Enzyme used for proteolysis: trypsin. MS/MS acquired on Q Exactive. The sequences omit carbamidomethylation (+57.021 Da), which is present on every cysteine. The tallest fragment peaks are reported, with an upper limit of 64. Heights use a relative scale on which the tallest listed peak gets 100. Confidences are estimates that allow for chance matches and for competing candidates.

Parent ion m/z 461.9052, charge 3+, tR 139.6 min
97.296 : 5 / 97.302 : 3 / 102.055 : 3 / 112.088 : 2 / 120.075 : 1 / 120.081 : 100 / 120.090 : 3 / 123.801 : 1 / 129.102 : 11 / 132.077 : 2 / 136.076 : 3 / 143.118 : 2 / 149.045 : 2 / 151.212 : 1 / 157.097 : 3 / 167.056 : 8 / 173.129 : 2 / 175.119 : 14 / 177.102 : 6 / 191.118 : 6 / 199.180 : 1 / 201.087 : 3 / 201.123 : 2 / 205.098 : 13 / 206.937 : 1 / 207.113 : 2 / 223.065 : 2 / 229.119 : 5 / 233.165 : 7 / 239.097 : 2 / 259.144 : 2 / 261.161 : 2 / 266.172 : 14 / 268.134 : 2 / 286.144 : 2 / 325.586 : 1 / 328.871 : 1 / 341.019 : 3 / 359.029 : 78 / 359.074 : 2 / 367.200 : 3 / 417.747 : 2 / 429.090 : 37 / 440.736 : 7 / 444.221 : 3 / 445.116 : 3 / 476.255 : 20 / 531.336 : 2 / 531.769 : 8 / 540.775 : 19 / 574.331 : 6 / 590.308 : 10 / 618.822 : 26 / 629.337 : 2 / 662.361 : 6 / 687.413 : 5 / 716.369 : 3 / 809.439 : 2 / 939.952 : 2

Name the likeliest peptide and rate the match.
FGVEAFSDSIRR
Estimated confidence: very high

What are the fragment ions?
y(1)+ 175.119
y(4)+ 531.336
y(4)++ 266.172
y(6)++ 367.200
y(7)++ 440.736
y(8)++ 476.255
y(9)++ 540.775
y(10)++ 590.308
y(11)++ 618.822
b(2)+ 205.098
y(5)-NH3+ 629.337
y(6)-NH3+ 716.369
y(9)-H2O++ 531.769
a(2)+ 177.102
GV-CO internal 129.102
GV internal 157.097
SI-CO internal 173.129
EA internal 201.087
SI internal 201.123
VE internal 229.119
Imm-E 102.055
Imm-R-NH3 112.088
Imm-F 120.081

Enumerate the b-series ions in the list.
b2.

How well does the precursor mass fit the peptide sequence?
A theoretical m/z of 461.9054 puts the error at -0.4 ppm.